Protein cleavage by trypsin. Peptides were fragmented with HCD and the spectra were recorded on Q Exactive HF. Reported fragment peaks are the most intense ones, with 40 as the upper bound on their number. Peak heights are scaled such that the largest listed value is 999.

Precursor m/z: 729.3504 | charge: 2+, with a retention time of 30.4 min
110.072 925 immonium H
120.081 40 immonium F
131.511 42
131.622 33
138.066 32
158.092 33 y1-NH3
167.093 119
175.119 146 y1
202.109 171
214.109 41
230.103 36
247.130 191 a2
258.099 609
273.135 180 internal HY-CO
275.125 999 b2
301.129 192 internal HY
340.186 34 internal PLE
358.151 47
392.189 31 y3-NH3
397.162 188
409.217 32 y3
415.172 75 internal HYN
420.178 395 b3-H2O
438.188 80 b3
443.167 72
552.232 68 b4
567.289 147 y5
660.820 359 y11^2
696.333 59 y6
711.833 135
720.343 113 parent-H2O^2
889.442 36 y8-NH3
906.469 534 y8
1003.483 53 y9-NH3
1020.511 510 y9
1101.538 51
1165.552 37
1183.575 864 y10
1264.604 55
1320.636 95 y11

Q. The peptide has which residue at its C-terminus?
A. Arginine, written R.

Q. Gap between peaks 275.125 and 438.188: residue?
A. A difference of 163.063 is observed; it matches tyrosine (Y), residue mass 163.063.

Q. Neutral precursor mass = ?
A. 1456.686 Da, from (m/z − 1.00728) × 2.

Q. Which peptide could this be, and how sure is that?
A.
- HHYNPLESASFR: confident, 99%

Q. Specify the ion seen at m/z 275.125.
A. The peak at m/z 275.125 comes from b2, that is, the first 2 residues (HH), charge 1+.